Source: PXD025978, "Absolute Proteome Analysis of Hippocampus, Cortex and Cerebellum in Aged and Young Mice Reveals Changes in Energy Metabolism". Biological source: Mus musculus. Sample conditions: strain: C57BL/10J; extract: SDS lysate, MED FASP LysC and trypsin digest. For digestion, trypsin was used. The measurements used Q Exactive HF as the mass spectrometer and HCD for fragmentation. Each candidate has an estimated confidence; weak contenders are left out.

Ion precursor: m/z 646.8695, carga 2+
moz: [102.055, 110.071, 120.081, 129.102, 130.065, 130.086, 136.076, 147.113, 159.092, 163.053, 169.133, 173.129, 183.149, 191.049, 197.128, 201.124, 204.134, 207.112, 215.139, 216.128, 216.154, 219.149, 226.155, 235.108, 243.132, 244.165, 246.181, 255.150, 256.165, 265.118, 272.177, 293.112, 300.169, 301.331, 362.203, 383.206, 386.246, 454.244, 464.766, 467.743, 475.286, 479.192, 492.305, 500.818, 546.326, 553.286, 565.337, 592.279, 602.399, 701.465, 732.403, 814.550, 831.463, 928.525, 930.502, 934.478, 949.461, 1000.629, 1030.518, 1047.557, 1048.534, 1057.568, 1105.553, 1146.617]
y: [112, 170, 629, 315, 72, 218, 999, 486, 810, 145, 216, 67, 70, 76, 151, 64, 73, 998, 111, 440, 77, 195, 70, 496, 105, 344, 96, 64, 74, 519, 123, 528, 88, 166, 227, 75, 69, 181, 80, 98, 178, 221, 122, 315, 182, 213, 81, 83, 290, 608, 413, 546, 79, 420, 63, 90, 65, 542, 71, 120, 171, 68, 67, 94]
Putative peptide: YEWLVSRIVK
Confidence: high, 99%
PTMs: none
Elemental formula: C62H97N15O15
Theoretical neutral mass: 1291.7289 Da
Share of listed intensity explained: 49%
Protein match: Rho GTPase-activating protein 35 (Arhgap35, Q91YM2)
Residues: 277-286
Species: Mus musculus
Precursor neutral mass: 1291.724 Da
Residues whose order the peaks leave open: S6-R7
Peak labels: 102.06 [imm E] | 129.10 [y1-H2O] | 130.09 [y1-NH3] | 136.08 [imm Y] | 147.11 [y1] | 159.09 [imm W] | 246.18 [y2] | 265.12 [a2] | 272.18 [int. WL-CO] | 293.11 [b2] | 300.17 [int. WL] | 467.74 [b7²⁺] | 479.19 [b3] | 492.31 [y8-NH3²⁺] | 500.82 [y8²⁺] | 565.34 [y9²⁺] | 592.28 [b4] | 602.40 [y5] | 701.47 [y6] | 814.55 [y7] | 934.48 [b7] | 1000.63 [y8] | 1047.56 [b8]